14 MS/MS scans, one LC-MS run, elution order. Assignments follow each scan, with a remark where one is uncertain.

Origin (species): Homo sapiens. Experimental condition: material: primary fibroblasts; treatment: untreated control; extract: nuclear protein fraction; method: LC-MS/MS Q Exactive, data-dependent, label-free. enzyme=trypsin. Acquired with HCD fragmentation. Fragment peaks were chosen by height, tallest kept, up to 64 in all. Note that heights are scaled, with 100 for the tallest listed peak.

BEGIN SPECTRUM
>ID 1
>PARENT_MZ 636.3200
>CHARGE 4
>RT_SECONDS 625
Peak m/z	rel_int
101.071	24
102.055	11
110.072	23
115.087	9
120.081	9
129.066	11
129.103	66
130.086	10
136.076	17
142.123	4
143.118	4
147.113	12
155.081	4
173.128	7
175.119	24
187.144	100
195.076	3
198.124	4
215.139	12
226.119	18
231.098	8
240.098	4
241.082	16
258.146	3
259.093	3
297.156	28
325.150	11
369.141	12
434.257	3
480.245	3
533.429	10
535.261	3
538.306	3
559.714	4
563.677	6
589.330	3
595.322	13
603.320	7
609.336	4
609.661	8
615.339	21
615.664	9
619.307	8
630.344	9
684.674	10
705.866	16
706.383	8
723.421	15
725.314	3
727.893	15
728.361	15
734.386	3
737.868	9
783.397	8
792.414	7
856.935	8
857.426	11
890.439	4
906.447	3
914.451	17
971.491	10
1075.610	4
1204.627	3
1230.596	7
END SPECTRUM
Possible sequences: {"TIEEQLDEEHLESHKKYKER isolated at M+1": 0.90}
Formula: C109H173N31O39; Theoretical neutral mass: 2540.2507 Da; Bonds covered: 10 of 19; Precursor neutral mass: 2541.251 Da (M+1 peak); Residues the ladder does not order: T1-I2, E3-L6, H10-L11, S13-K15, Y17-E19
Fragment ions: [(175.119, "y1"), (595.322, "y4"), (723.421, "y5"), (1075.610, "y8"), (538.306, "y8^2+"), (1204.627, "y9"), (727.893, "y11^2+"), (792.414, "y12^2+"), (856.935, "y13^2+"), (914.451, "y14^2+"), (215.139, "b2"), (706.383, "y5-NH3"), (725.314, "b12-NH3^2+"), (187.144, "a2"), (101.071, "Q immonium"), (102.055, "E immonium"), (110.072, "H immonium"), (136.076, "Y immonium")]

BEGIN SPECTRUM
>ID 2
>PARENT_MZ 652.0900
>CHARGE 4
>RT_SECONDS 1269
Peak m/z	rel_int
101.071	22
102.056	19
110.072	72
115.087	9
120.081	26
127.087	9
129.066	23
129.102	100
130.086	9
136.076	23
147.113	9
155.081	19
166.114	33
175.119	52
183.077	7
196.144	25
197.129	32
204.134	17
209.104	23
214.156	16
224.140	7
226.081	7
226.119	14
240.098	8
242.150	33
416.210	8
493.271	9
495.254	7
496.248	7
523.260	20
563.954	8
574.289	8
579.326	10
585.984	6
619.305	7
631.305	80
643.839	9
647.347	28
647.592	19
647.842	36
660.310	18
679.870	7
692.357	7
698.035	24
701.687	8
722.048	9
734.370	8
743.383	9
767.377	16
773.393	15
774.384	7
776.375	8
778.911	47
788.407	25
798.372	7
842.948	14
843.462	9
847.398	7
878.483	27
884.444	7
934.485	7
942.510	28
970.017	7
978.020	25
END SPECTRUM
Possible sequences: {"QLAEAHAQAKAQAEREAKELQQR isolated at M+1": 0.80, "QLAEAHAQ(+0.98)AKAQAEREAKELQQR": 0.10}
Either deamidation, or the instrument picked a heavier isotope.
Precursor neutral mass: 2604.331 Da (M+1 peak)
Fragment ions for the first candidate: [(175.119, "y1"), (579.326, "y9^2+"), (643.839, "y10^2+"), (743.383, "y12^2+"), (778.911, "y13^2+"), (842.948, "y14^2+"), (878.483, "y15^2+"), (585.984, "y15^3+"), (942.510, "y16^2+"), (978.020, "y17^2+"), (698.035, "y18^3+"), (788.407, "y21^3+"), (242.150, "b2"), (224.140, "b2-H2O"), (495.254, "b5-H2O"), (496.248, "b5-NH3"), (416.210, "b8-H2O^2+"), (101.071, "a1"), (214.156, "a2"), (647.347, "parent-H2O^4+"), (647.592, "parent-NH3^4+"), (209.104, "AH internal"), (102.056, "E immonium"), (110.072, "H immonium"), (647.842, "parent-NH3^4+ iso1")]

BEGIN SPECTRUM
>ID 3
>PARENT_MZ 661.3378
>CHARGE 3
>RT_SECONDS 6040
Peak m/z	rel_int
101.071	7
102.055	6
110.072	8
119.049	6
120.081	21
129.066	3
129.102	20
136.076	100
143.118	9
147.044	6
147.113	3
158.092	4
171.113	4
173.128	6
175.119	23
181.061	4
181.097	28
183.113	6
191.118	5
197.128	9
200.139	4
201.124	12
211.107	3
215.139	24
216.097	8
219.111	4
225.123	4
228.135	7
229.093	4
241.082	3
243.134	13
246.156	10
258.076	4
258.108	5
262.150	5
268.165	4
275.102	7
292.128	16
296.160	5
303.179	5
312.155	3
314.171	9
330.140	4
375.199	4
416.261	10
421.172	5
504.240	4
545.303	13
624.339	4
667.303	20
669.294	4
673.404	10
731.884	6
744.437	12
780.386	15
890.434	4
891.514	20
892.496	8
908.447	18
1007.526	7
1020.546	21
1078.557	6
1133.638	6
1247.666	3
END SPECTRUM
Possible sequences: {"YQEVTNNLEFAKELQR": 0.99}
Formula: C87H136N24O29; Theoretical neutral mass: 1980.9905 Da; Mass error: +0.5 ppm; Bonds covered: 13 of 15; Precursor neutral mass: 1980.992 Da; Residues the ladder does not order: Y1-Q2, T5-N6
Fragment ions: [(175.119, "y1"), (303.179, "y2"), (416.261, "y3"), (545.303, "y4"), (673.404, "y5"), (744.437, "y6"), (891.514, "y7"), (1020.546, "y8"), (1133.638, "y9"), (1247.666, "y10"), (624.339, "y10^2+"), (731.884, "y12^2+"), (292.128, "b2"), (421.172, "b3"), (158.092, "y1-NH3"), (275.102, "b2-NH3"), (173.128, "VT-CO internal"), (183.113, "VT-H2O internal"), (191.118, "FA-CO internal"), (200.139, "AK internal"), (201.124, "VT internal"), (215.139, "LE-CO internal"), (216.097, "TN internal"), (219.111, "FA internal"), (225.123, "LE-H2O internal"), (228.135, "NL internal"), (229.093, "NN internal"), (243.134, "LE internal"), (258.108, "QE internal"), (330.140, "TNN internal"), (101.071, "Q immonium"), (102.055, "E immonium"), (120.081, "F immonium"), (136.076, "Y immonium")]

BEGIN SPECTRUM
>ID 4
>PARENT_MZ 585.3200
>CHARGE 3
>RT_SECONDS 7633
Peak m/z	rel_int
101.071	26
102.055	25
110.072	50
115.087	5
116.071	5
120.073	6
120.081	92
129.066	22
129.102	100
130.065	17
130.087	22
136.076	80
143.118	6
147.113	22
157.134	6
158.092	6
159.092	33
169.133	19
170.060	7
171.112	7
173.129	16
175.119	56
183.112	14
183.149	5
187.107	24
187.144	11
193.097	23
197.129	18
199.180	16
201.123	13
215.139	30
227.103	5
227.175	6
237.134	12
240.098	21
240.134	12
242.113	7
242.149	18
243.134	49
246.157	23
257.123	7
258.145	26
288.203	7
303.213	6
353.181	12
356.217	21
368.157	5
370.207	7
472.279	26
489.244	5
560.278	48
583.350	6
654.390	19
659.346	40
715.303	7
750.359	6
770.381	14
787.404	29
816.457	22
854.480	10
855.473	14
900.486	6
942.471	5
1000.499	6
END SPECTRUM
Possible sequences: {"LEILQQ(+0.98)QLQVANEAR": 0.40, "LEILQ(+0.98)QQLQVANEAR": 0.30, "LEILQQQ(+0.98)LQVANEAR": 0.30}
Localization is not certain.
Precursor neutral mass: 1752.938 Da
Fragment ions for the first candidate: [(175.119, "y1"), (246.157, "y2"), (489.244, "y4"), (560.278, "y5"), (659.346, "y6"), (787.404, "y7"), (900.486, "y8"), (243.134, "b2"), (356.217, "b3"), (158.092, "y1-NH3"), (770.381, "y7-NH3"), (215.139, "a2"), (370.207, "QLQ internal"), (101.071, "Q immonium"), (102.055, "E immonium")]

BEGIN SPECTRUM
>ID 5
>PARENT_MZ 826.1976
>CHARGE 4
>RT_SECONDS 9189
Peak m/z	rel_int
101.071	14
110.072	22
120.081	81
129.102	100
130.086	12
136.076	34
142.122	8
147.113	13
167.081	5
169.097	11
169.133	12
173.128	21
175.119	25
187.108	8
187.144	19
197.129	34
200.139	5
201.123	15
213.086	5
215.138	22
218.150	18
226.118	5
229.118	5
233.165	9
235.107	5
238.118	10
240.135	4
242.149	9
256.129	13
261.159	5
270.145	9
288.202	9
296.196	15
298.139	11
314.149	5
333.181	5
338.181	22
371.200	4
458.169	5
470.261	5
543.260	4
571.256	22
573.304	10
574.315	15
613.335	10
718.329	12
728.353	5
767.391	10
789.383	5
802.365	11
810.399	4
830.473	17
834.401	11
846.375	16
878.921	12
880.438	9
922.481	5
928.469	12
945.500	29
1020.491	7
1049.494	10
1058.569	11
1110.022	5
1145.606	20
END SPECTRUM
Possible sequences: {"LTVSSLQESGLKVNQPASFAVSLN(+0.98)GAKGAIDAK": 0.90}
Formula: C144H241N39O49; Theoretical neutral mass: 3300.7565 Da; Mass error: +1.4 ppm; Bonds covered: 9 of 32; Precursor neutral mass: 3300.761 Da; Residues the ladder does not order: L1-T2, V3-S9, G10-V21, L23-N24, G25-K27, G28-I30
Fragment ions: [(147.113, "y1"), (218.150, "y2"), (333.181, "y3"), (574.315, "y6"), (830.473, "y9"), (1058.569, "y11"), (1145.606, "y12"), (573.304, "y12^2+"), (215.138, "b2"), (945.500, "b9"), (129.102, "y1-H2O"), (130.086, "y1-NH3"), (200.139, "y2-H2O"), (201.123, "y2-NH3"), (197.129, "b2-H2O"), (296.196, "b3-H2O"), (470.261, "b5-H2O"), (928.469, "b9-NH3"), (613.335, "b12-H2O^2+"), (187.144, "a2"), (238.118, "PAS-H2O internal"), (242.149, "GAI internal"), (256.129, "PAS internal"), (101.071, "Q immonium"), (120.081, "F immonium")]

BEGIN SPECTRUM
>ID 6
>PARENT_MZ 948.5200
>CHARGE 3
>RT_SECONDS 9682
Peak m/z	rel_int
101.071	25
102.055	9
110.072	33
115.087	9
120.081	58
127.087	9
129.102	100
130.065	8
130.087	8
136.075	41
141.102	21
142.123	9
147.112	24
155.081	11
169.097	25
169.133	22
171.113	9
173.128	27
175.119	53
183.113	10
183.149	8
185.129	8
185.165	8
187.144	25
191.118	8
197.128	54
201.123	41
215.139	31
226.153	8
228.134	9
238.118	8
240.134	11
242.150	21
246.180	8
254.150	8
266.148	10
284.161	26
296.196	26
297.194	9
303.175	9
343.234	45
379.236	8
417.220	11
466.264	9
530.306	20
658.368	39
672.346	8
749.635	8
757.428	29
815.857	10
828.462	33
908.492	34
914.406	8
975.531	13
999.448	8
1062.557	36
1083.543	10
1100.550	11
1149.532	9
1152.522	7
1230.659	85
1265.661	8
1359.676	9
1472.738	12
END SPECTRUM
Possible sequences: {"LTVTSLQETGLKVNQPASFAVQLNGAR isolated at M+1": 0.85, "something else": 0.15}
Formula: C124H208N36O40; Theoretical neutral mass: 2841.5349 Da; Bonds covered: 12 of 26; Precursor neutral mass: 2842.538 Da (M+1 peak); Residues the ladder does not order: L1-T2, V3-V13, N14-Q15, P16-A17, G25-A26
Fragment ions: [(175.119, "y1"), (303.175, "y3"), (417.220, "y4"), (530.306, "y5"), (658.368, "y6"), (757.428, "y7"), (828.462, "y8"), (975.531, "y9"), (1062.557, "y10"), (1230.659, "y12"), (1472.738, "y14"), (215.139, "b2"), (197.128, "b2-H2O"), (296.196, "b3-H2O"), (187.144, "a2"), (141.102, "PA-CO internal"), (169.097, "PA internal"), (171.113, "GL internal"), (173.128, "TV-CO internal"), (183.113, "TV-H2O internal"), (201.123, "TV internal"), (228.134, "VQ internal"), (242.150, "LQ internal"), (101.071, "Q immonium"), (102.055, "E immonium"), (120.081, "F immonium")]

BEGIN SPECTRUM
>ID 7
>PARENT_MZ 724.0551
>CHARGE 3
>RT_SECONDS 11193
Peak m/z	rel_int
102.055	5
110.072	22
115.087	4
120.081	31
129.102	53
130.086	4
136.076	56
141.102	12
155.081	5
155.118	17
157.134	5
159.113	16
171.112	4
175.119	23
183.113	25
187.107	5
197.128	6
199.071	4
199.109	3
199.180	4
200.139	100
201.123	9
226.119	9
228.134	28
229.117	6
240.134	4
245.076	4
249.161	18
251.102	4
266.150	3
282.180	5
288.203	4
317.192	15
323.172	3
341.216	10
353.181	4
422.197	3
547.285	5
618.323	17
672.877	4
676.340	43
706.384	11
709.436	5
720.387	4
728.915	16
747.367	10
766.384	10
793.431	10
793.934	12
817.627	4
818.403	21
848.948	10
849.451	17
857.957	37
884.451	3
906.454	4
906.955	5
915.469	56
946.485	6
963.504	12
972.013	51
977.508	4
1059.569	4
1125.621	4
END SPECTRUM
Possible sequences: {"NLLDEELQRLKAEATEAAR": 0.99}
Formula: C91H156N28O33; Theoretical neutral mass: 2169.1390 Da; Mass error: +2.1 ppm; Bonds covered: 13 of 18; Precursor neutral mass: 2169.143 Da; Residues the ladder does not order: N1-L2, L7-R9, T15-E16
Fragment ions: [(175.119, "y1"), (317.192, "y3"), (547.285, "y5"), (618.323, "y6"), (747.367, "y7"), (818.403, "y8"), (946.485, "y9"), (1059.569, "y10"), (728.915, "y13^2+"), (793.431, "y14^2+"), (857.957, "y15^2+"), (915.469, "y16^2+"), (972.013, "y17^2+"), (228.134, "b2"), (341.216, "b3"), (848.948, "y15-H2O^2+"), (849.451, "y15-NH3^2+"), (906.454, "y16-H2O^2+"), (906.955, "y16-NH3^2+"), (963.504, "y17-NH3^2+"), (200.139, "a2"), (201.123, "LD-CO internal"), (229.117, "LD internal"), (245.076, "DE internal"), (102.055, "E immonium"), (793.934, "y14^2+ iso1")]

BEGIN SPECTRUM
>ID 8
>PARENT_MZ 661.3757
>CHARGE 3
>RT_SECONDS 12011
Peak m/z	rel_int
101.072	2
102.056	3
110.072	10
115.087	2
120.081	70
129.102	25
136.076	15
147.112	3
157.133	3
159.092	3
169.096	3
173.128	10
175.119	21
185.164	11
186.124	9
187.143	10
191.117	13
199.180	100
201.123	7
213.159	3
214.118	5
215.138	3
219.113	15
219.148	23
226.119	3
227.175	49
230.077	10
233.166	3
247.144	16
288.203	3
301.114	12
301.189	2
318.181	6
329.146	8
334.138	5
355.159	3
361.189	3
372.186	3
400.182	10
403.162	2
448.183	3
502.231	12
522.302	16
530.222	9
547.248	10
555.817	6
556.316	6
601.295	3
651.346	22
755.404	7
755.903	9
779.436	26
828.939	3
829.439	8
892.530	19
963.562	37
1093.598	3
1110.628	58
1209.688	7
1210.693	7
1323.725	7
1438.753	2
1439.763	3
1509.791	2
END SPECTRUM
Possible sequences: {"IIVFADNVFALKEYAIR": 0.99}
Formula: C95H148N22O24; Theoretical neutral mass: 1981.1037 Da; Mass error: +0.8 ppm; Bonds covered: 14 of 16; Precursor neutral mass: 1981.105 Da; Residues the ladder does not order: Y14-A15
Fragment ions: [(175.119, "y1"), (288.203, "y2"), (522.302, "y4"), (651.346, "y5"), (779.436, "y6"), (892.530, "y7"), (963.562, "y8"), (1110.628, "y9"), (555.817, "y9^2+"), (1209.688, "y10"), (1323.725, "y11"), (1438.753, "y12"), (1509.791, "y13"), (755.404, "y13^2+"), (828.939, "y14^2+"), (227.175, "b2"), (1093.598, "y9-NH3"), (199.180, "a2"), (185.164, "IV-CO internal"), (186.124, "NV-CO internal"), (191.117, "FA-CO internal"), (213.159, "IV internal"), (214.118, "NV internal"), (219.113, "FA internal"), (219.148, "VF-CO internal"), (230.077, "DN internal"), (247.144, "VF internal"), (301.114, "ADN internal"), (318.181, "VFA internal"), (329.146, "DNV internal"), (334.138, "FAD internal"), (361.189, "NVF internal"), (400.182, "ADNV internal"), (448.183, "FADN internal"), (102.056, "E immonium"), (120.081, "F immonium"), (136.076, "Y immonium"), (556.316, "y9^2+ iso1"), (755.903, "y13^2+ iso1"), (1210.693, "y10 iso1"), (1439.763, "y12 iso1")]

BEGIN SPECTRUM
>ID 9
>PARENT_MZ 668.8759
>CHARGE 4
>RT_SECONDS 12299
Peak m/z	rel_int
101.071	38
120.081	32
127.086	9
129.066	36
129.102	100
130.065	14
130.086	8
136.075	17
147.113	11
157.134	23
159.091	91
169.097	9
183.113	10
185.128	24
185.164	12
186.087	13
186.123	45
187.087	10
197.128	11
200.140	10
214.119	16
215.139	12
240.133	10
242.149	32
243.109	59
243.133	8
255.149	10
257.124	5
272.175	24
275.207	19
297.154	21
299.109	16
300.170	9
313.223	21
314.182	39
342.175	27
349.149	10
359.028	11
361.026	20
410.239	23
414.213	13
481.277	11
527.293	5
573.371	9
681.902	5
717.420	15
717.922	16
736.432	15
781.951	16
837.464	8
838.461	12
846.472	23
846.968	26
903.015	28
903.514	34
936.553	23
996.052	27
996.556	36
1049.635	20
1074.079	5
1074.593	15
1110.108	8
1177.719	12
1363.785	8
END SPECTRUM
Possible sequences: {"GANVIAGVWLEEAGQKLSIYNALKK": 0.99}
Formula: C122H198N32O35; Theoretical neutral mass: 2671.4697 Da; Mass error: +1.8 ppm; Bonds covered: 17 of 24; Precursor neutral mass: 2671.474 Da; Residues the ladder does not order: G1-A2, I5-A6, G7-V8, G14-Q15, S18-I19, N21-L23
Fragment ions: [(147.113, "y1"), (275.207, "y2"), (573.371, "y5"), (736.432, "y6"), (936.553, "y8"), (1049.635, "y9"), (1177.719, "y10"), (681.902, "y12^2+"), (717.420, "y13^2+"), (781.951, "y14^2+"), (846.472, "y15^2+"), (903.015, "y16^2+"), (996.052, "y17^2+"), (1074.079, "y19^2+"), (129.066, "b2"), (243.109, "b3"), (342.175, "b4"), (129.102, "y1-H2O"), (130.086, "y1-NH3"), (837.464, "y15-H2O^2+"), (101.071, "a2"), (314.182, "a4"), (242.149, "IAG internal"), (257.124, "AGQ internal"), (313.223, "ALK internal"), (349.149, "YNA internal"), (414.213, "AGVW internal"), (136.075, "Y immonium"), (159.091, "W immonium"), (717.922, "y13^2+ iso1"), (846.968, "y15^2+ iso1"), (903.514, "y16^2+ iso1"), (996.556, "y17^2+ iso1")]

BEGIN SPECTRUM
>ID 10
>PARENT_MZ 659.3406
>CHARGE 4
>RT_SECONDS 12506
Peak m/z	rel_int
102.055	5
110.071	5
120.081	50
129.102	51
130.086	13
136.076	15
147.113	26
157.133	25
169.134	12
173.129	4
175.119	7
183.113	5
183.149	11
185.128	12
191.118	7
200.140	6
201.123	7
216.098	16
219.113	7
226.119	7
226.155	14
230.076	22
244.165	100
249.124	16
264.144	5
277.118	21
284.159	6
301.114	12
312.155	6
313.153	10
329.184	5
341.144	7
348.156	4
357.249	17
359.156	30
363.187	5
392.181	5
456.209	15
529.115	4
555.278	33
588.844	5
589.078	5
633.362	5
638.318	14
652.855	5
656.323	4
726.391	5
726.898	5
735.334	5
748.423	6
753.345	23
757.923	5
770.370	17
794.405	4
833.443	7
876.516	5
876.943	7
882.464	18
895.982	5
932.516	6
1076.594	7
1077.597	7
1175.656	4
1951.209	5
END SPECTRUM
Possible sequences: {"KDDPVTNLNNAFEVAEKYLDIPK isolated at M+1": 0.35, "KDDPVTNLNN(+0.98)AFEVAEKYLDIPK": 0.25, "KDDPVTNLN(+0.98)NAFEVAEKYLDIPK": 0.25}
Precursor neutral mass: 2633.333 Da (M+1 peak)
Fragment ions for the first candidate: [(147.113, "y1"), (244.165, "y2"), (357.249, "y3"), (748.423, "y6"), (876.516, "y7"), (1076.594, "y9"), (1175.656, "y10"), (652.855, "y11^2+"), (726.391, "y12^2+"), (359.156, "b3"), (456.209, "b4"), (555.278, "b5"), (656.323, "b6"), (770.370, "b7"), (129.102, "y1-H2O"), (130.086, "y1-NH3"), (226.155, "y2-H2O"), (226.119, "b2-H2O"), (341.144, "b3-H2O"), (638.318, "b6-H2O"), (753.345, "b7-NH3"), (173.129, "VT-CO internal"), (183.113, "VT-H2O internal"), (191.118, "AF-CO internal"), (201.123, "VT internal"), (216.098, "TN internal"), (219.113, "AF internal"), (249.124, "FE-CO internal"), (277.118, "FE internal"), (312.155, "DPV internal"), (329.184, "TNL internal"), (348.156, "AFE internal"), (392.181, "YLD internal"), (102.055, "E immonium"), (120.081, "F immonium"), (136.076, "Y immonium"), (726.898, "y12^2+ iso1"), (1077.597, "y9 iso1")]

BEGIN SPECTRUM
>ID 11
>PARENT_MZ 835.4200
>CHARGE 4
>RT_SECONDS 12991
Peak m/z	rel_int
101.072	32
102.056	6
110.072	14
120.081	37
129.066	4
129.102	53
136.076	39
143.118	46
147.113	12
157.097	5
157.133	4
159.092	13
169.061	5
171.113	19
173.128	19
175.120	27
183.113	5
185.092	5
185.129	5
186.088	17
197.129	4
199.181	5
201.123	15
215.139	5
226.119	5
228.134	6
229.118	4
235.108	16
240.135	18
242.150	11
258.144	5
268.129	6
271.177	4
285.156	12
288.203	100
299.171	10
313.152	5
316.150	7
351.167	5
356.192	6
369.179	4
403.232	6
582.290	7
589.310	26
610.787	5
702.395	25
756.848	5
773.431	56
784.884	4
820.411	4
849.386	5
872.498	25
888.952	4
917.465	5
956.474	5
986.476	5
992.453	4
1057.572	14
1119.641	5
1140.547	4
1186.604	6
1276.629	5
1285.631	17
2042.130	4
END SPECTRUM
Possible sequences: {"AVQGVTVDPYFHDRVASFYEGQVAIWDLR": 0.90}
Formula: C154H224N40O44; Theoretical neutral mass: 3337.6520 Da; Mass error: -0.3 ppm; Bonds covered: 11 of 28; Precursor neutral mass: 3337.651 Da; Residues the ladder does not order: A1-V2, V5-E20, G21-Q22
Fragment ions: [(175.120, "y1"), (288.203, "y2"), (403.232, "y3"), (589.310, "y4"), (702.395, "y5"), (773.431, "y6"), (872.498, "y7"), (1057.572, "y9"), (171.113, "b2"), (299.171, "b3"), (356.192, "b4"), (917.465, "b25^3+"), (1276.629, "y21-NH3^2+"), (784.884, "b14-NH3^2+"), (143.118, "a2"), (271.177, "a3"), (129.102, "GV-CO internal"), (157.097, "GV internal"), (157.133, "AI-CO internal"), (173.128, "VT-CO internal"), (183.113, "VT-H2O internal"), (185.129, "AI internal"), (186.088, "QG internal"), (201.123, "VT internal"), (228.134, "VQ internal"), (229.118, "DL internal"), (235.108, "SF internal"), (240.135, "GVT-H2O internal"), (258.144, "GVT internal"), (285.156, "VQG internal"), (316.150, "TVD internal"), (101.072, "Q immonium"), (102.056, "E immonium"), (110.072, "H immonium"), (120.081, "F immonium"), (136.076, "Y immonium"), (159.092, "W immonium")]

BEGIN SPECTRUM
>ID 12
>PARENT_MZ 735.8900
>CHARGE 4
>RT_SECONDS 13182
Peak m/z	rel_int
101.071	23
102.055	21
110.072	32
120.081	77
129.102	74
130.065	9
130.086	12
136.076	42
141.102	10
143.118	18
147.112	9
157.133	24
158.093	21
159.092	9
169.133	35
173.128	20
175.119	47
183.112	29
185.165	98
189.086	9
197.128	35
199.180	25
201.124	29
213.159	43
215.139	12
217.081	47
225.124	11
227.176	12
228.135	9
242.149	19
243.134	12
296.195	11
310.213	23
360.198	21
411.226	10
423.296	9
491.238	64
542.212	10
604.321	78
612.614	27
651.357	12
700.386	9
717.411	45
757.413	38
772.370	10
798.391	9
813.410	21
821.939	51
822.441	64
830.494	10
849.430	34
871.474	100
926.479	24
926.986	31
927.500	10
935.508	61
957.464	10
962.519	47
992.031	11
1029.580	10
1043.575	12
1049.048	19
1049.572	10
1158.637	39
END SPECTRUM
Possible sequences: {"LVSELDDANLQVENVRDQALILMNAR isolated at M+1": 0.90}
Formula: C124H211N37O43S; Theoretical neutral mass: 2938.5182 Da; Bonds covered: 16 of 25; Precursor neutral mass: 2939.531 Da (M+1 peak); Residues the ladder does not order: L1-V2, S3-D7, V15-D17, Q18-A19, N24-A25
Fragment ions: [(175.119, "y1"), (360.198, "y3"), (491.238, "y4"), (604.321, "y5"), (717.411, "y6"), (830.494, "y7"), (1029.580, "y9"), (700.386, "y12^2+"), (757.413, "y13^2+"), (821.939, "y14^2+"), (871.474, "y15^2+"), (935.508, "y16^2+"), (992.031, "y17^2+"), (1049.048, "y18^2+"), (213.159, "b2"), (772.370, "b7"), (957.464, "b9"), (158.093, "y1-NH3"), (813.410, "y14-NH3^2+"), (926.479, "y16-H2O^2+"), (926.986, "y16-NH3^2+"), (411.226, "b4-H2O"), (185.165, "a2"), (189.086, "SE-CO internal"), (199.180, "LI-CO internal"), (215.139, "EL-CO internal"), (217.081, "SE internal"), (225.124, "EL-H2O internal"), (227.176, "LI internal"), (228.135, "NL internal"), (242.149, "LQ internal"), (243.134, "EL internal"), (101.071, "Q immonium"), (102.055, "E immonium"), (822.441, "y14^2+ iso1")]

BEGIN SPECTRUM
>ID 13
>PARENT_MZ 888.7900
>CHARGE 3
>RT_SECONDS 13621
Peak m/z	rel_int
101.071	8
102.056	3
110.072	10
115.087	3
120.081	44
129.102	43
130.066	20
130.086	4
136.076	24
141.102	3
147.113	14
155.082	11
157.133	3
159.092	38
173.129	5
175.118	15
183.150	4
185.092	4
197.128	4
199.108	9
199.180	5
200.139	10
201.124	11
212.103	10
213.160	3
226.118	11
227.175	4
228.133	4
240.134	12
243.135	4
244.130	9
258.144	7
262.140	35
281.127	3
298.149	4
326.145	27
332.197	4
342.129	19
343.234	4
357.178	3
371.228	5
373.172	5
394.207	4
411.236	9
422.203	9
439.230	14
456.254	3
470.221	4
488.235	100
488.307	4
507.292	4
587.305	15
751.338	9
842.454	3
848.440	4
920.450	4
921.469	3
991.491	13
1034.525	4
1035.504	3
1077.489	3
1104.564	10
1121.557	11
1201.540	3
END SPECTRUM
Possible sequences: {"ISGIKDFSWSPGGNIIAFWVPEDK isolated at M+1": 0.90}
Formula: C126H183N29O35; Theoretical neutral mass: 2662.3431 Da; Bonds covered: 13 of 23; Precursor neutral mass: 2663.348 Da (M+1 peak); Residues the ladder does not order: I1-S2, K5-S8, P11-I15, F18-W19, P21-E22
Fragment ions: [(147.113, "y1"), (262.140, "y2"), (488.235, "y4"), (587.305, "y5"), (920.450, "y7"), (991.491, "y8"), (1104.564, "y9"), (201.124, "b2"), (258.144, "b3"), (371.228, "b4"), (848.440, "b8"), (1034.525, "b9"), (1121.557, "b10"), (129.102, "y1-H2O"), (130.086, "y1-NH3"), (244.130, "y2-H2O"), (373.172, "y3-H2O"), (470.221, "y4-H2O"), (240.134, "b3-H2O"), (173.129, "a2"), (343.234, "a4"), (155.082, "PG internal"), (185.092, "SP internal"), (197.128, "VP internal"), (199.180, "II-CO internal"), (200.139, "NI-CO internal"), (212.103, "PGG internal"), (227.175, "II internal"), (228.133, "NI internal"), (326.145, "PGGN internal"), (332.197, "IAF internal"), (342.129, "PED internal"), (439.230, "PGGNI internal"), (102.056, "E immonium"), (120.081, "F immonium"), (159.092, "W immonium")]

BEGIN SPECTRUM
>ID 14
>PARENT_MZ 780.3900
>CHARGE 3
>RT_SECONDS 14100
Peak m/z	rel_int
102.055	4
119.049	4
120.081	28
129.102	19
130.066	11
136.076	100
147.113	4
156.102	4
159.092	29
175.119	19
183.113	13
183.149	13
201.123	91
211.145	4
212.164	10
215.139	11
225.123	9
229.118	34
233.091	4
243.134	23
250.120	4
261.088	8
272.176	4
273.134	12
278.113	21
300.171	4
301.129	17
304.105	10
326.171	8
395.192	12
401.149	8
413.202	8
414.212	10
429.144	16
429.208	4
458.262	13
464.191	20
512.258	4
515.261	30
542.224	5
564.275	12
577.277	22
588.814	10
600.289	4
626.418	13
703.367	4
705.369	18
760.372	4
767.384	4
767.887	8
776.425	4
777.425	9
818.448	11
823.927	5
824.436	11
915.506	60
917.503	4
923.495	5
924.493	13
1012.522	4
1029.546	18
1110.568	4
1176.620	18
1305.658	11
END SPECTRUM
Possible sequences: {"DLYNWLEVEFNPLKLC(+57.02)ER isolated at M+1": 0.90}
Formula: C107H160N26O31S; Theoretical neutral mass: 2337.1464 Da; Bonds covered: 12 of 17; Precursor neutral mass: 2338.148 Da (M+1 peak); Residues the ladder does not order: D1-L2, Y3-W5, E7-V8, C16-E17
Fragment ions: [(175.119, "y1"), (464.191, "y3"), (577.277, "y4"), (705.369, "y5"), (818.448, "y6"), (915.506, "y7"), (458.262, "y7^2+"), (1029.546, "y8"), (1176.620, "y9"), (588.814, "y9^2+"), (1305.658, "y10"), (767.384, "y12^2+"), (823.927, "y13^2+"), (229.118, "b2"), (1012.522, "y8-NH3"), (201.123, "a2"), (183.149, "PL-CO internal"), (211.145, "PL internal"), (215.139, "LE-CO internal"), (225.123, "LE-H2O internal"), (243.134, "LE internal"), (250.120, "YN-CO internal"), (272.176, "WL-CO internal"), (273.134, "NW-CO internal"), (278.113, "YN internal"), (300.171, "WL internal"), (301.129, "NW internal"), (414.212, "NWL internal"), (102.055, "E immonium"), (120.081, "F immonium"), (136.076, "Y immonium"), (159.092, "W immonium"), (767.887, "y12^2+ iso1")]